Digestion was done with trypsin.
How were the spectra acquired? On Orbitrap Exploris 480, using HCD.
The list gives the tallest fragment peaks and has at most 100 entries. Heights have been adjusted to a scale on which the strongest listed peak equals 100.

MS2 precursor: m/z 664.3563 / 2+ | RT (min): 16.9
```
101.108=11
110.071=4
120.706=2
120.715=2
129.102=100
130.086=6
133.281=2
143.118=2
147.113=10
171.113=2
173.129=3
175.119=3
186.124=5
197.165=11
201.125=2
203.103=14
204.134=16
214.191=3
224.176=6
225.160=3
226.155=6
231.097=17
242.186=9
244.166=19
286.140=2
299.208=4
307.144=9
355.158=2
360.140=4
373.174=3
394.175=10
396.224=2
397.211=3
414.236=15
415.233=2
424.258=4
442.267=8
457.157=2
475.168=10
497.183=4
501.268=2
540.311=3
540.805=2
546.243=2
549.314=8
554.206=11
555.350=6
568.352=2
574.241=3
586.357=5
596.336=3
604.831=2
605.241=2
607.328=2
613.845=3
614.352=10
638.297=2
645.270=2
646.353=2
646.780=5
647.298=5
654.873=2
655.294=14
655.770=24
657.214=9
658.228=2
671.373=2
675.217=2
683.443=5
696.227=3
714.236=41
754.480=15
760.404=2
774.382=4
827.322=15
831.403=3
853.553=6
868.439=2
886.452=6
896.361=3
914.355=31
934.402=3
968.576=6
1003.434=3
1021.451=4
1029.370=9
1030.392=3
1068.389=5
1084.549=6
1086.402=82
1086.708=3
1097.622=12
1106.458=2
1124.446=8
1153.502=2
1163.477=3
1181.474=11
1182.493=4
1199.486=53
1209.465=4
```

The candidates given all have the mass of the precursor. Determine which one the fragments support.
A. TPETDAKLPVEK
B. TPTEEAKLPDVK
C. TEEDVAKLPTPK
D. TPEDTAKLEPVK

The answer is TEEDVAKLPTPK, option C. b and y ions with a match: 2 for A, 2 for B, 17 for C and 2 for D.

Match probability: 0.90
Annotation:
mz,ion
129.102,y1-H2O
244.166,y2
231.097,b2
754.480,y7
203.103,a2
1097.622,y10
101.108,immonium K
147.113,y1
475.168,b4
442.267,y4
549.314,y10(2+)
968.576,y9
886.452,b8
853.553,y8
1084.549,b10
555.350,y5
226.155,y2-H2O
130.086,y1-NH3
683.443,y6
424.258,y4-H2O
360.140,b3
540.311,y10-H2O(2+)
574.241,b5
604.831,y11-H2O(2+)
286.140,int(DVA)
540.805,y10-NH3(2+)
868.439,b8-H2O
457.157,b4-H2O
546.243,a5
645.270,b6
Looks chimeric with: KLGDSLGCGCSCGK/2 at m/z 664.30, with y2 204.134, b2 242.186, b3 299.208, y3 307.144, y4 394.175, b4 414.236, y5 497.183, b5 501.268, y6 554.206, b6 614.352, y7 657.214, b7 671.373, y8 714.236, b8 774.382, y9 827.322, b9 831.403, y10 914.355, b11 1021.451, y12 1086.402, b12 1124.446, b13 1181.474, y13 1199.486